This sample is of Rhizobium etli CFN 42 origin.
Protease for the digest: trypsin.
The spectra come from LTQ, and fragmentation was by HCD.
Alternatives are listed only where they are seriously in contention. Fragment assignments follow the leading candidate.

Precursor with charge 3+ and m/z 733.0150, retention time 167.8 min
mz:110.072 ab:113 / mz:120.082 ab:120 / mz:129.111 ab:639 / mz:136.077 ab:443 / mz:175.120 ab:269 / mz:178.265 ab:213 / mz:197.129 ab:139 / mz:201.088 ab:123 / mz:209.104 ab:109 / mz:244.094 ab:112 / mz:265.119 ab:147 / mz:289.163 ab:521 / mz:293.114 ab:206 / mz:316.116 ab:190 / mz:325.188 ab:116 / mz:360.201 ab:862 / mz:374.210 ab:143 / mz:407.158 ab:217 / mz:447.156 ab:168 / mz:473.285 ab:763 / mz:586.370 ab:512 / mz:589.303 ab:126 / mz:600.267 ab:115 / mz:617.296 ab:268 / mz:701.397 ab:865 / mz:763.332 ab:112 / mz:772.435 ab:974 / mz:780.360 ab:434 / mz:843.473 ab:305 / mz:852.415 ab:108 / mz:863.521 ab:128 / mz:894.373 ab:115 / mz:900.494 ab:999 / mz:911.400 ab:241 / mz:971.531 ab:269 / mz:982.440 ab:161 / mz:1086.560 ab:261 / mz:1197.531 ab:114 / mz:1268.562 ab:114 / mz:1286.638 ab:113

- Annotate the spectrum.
  175.120,y(1) +R
289.163,y(3) +GG
360.201,y(4) +A
473.285,y(5) +I
586.370,y(6) +L
701.397,y(7) +D
772.435,y(8) +A
843.473,y(9) +A
900.494,y(10) +G
971.531,y(11) +A
1086.560,y(12) +D
1286.638,y(14) +AE
293.114,b(2) +YE
407.158,b(3) +N
617.296,b(5) +PL
780.360,b(6) +Y
911.400,b(7) +M
982.440,b(8) +A
600.267,b(5)-NH3
763.332,b(6)-NH3
894.373,b(7)-NH3
265.119,a(2)
589.303,a(5)
201.088,AE internal
244.094,EN internal
316.116,AED internal
325.188,NPL internal
374.210,PLY internal
447.156,MAED internal
136.077,immonium Y

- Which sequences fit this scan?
  * YENPLYMAEDAGAADLIAGGR (confidence 0.99)

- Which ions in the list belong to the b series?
  b2, b3, b5, b6, b7 and b8.

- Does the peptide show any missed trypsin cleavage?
  No.

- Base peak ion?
  Ion: y(10). m/z: 900.494. Corresponds to the last 10 residues (GAADLIAGGR), charge 1+.

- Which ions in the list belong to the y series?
  y1, y3, y4, y5, y6, y7, y8, y9, y10, y11, y12 and y14.